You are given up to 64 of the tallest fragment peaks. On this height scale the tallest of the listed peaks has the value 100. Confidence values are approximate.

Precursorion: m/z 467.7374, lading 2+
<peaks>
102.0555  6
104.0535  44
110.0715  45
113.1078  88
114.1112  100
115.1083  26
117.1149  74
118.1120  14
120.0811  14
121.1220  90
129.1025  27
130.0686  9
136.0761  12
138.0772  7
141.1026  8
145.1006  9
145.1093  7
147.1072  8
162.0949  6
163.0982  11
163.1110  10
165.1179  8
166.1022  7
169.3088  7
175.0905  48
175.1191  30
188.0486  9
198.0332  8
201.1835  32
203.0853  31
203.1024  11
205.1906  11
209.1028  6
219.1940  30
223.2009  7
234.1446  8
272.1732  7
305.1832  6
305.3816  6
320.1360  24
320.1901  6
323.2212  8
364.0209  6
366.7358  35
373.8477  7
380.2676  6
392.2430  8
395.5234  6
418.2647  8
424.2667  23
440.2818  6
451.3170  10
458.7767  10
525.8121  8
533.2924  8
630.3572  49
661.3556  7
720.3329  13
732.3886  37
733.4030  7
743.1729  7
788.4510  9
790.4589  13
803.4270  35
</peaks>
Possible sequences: {"MAAQDLASK": "99%"}
Elemental formula: C38H67N11O14S; Precursor error: +1.4 ppm; Intensity explained: 21%; Bond coverage: 7 of 8; From protein: Sorting nexin-4 (SNX4, O95219); Organism: Homo sapiens
Fragment annotation: 104.0535 [M immonium]; 129.1025 [y1-H2O]; 175.0905 [a2]; 203.0853 [b2]; 234.1446 [y2]; 305.1832 [y3]; 418.2647 [y4]; 533.2924 [y5]; 661.3556 [y6]; 732.3886 [y7]; 803.4270 [y8]

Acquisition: Organism: Homo sapiens. Fragmented by HCD.